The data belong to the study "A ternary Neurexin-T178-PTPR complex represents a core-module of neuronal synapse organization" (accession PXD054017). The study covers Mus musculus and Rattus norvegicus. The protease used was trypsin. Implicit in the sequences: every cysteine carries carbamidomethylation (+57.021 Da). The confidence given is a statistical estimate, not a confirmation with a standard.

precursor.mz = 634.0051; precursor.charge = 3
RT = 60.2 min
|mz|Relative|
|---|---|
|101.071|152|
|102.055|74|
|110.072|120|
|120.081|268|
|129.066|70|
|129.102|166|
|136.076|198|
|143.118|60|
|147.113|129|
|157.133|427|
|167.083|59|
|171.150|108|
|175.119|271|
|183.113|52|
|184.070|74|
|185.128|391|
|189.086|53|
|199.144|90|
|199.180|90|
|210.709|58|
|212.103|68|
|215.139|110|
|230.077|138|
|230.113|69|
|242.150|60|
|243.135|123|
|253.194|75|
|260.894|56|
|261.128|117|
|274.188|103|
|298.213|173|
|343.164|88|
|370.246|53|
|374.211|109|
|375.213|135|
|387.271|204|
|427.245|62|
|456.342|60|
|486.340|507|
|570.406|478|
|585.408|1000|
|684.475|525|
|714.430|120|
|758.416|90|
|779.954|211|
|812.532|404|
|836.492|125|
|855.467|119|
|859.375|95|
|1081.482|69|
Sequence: ALLEDDSDTQQVVVLVR (0.99)
Calculated mass: 1898.9949 Da; Error: -0.8 ppm; Bond coverage: 10 of 16; Neutral mass: 1898.993 Da
Peak identities: 101.071 -> imm Q, 102.055 -> imm E, 157.133 -> a2, 171.150 -> internal VV-CO, 175.119 -> y1, 185.128 -> b2, 199.144 -> internal VV, 212.103 -> internal TQ-H2O, 215.139 -> internal LE-CO, 230.113 -> internal TQ, 243.135 -> internal LE, 274.188 -> y2, 298.213 -> b3, 370.246 -> y3-NH3, 387.271 -> y3, 486.340 -> y4, 585.408 -> y5, 684.475 -> y6, 812.532 -> y7, 859.375 -> b8